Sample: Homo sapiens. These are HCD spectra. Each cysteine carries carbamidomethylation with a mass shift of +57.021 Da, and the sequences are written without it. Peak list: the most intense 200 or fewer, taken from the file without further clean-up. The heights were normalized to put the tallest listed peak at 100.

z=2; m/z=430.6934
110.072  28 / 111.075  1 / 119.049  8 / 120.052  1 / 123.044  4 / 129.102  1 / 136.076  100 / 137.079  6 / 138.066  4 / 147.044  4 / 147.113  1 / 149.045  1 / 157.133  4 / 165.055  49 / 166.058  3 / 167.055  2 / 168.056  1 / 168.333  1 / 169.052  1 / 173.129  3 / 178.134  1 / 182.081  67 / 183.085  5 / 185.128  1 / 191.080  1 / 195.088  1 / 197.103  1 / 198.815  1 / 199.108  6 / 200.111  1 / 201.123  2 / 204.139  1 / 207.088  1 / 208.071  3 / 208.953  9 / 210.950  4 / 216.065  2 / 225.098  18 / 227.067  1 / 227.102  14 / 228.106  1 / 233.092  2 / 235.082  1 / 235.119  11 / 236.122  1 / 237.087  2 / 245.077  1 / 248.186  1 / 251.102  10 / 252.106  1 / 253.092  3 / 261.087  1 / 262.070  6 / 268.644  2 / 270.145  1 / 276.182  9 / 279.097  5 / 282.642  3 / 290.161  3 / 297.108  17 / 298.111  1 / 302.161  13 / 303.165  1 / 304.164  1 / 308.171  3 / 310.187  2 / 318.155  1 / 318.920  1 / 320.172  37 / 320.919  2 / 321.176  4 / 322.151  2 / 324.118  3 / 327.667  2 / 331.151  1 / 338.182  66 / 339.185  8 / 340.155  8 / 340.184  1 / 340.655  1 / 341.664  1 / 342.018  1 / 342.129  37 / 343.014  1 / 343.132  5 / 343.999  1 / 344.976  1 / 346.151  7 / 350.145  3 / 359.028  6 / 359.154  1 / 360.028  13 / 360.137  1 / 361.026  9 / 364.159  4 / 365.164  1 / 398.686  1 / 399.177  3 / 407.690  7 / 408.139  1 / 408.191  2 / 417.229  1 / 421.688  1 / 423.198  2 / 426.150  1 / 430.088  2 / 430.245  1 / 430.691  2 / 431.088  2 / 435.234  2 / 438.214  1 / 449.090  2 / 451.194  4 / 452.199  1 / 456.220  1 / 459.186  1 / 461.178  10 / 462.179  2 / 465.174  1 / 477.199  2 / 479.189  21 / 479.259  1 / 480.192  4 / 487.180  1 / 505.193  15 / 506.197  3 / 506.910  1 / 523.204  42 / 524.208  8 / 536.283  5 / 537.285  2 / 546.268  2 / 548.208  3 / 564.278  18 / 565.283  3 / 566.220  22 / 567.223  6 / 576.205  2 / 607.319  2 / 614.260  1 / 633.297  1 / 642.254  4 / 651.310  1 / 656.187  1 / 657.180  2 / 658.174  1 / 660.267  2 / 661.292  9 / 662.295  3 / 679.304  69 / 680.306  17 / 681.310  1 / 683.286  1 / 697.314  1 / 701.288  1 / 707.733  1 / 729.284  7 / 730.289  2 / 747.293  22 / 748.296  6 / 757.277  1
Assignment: LSHPEDY - 99%
Precursor error: +1.2 ppm | Bond coverage: 6 of 6 | Taxon: Homo sapiens
Fragment matches: 110.072 imm(H), 111.075 imm(H) M+1, 136.076 imm(Y), 137.079 imm(Y) M+1, 173.129 a2, 182.081 y1, 183.085 y1 M+1, 197.103 int(SH-CO), 199.108 int(PE-CO), 200.111 int(PE-CO) M+1, 201.123 b2, 207.088 int(SH-H2O), 225.098 int(SH), 227.067 int(ED-H2O), 227.102 int(PE), 228.106 int(PE) M+1, 235.119 int(HP), 236.122 int(HP) M+1, 245.077 int(ED), 279.097 y2-H2O, 282.642 b5²⁺, 297.108 y2, 298.111 y2 M+1, 310.187 a3, 320.172 b3-H2O, 321.176 b3-H2O M+1, 322.151 int(SHP), 324.118 int(PED-H2O), 331.151 b6-H2O²⁺, 338.182 b3, 339.185 b3 M+1, 340.155 b6²⁺, 340.655 b6²⁺ M+1, 342.129 int(PED), 343.132 int(PED) M+1, 346.151 int(HPE-H2O), 364.159 int(HPE), 365.164 int(HPE) M+1, 408.139 y3-H2O, 421.688 precursor-H2O²⁺, 426.150 y3, 430.691 precursor²⁺, 435.234 b4, 451.194 int(SHPE), 452.199 int(SHPE) M+1, 479.189 int(HPED), 480.192 int(HPED) M+1, 505.193 y4-H2O, 506.197 y4-H2O M+1, 523.204 y4, 524.208 y4 M+1, 536.283 a5, 537.285 a5 M+1, 546.268 b5-H2O, 564.278 b5, 565.283 b5 M+1, 642.254 y5-H2O, 651.310 a6, 660.267 y5, 661.292 b6-H2O, 662.295 b6-H2O M+1, 679.304 b6, 680.306 b6 M+1, 681.310 b6 M+2, 729.284 y6-H2O, 730.289 y6-H2O M+1, 747.293 y6, 748.296 y6 M+1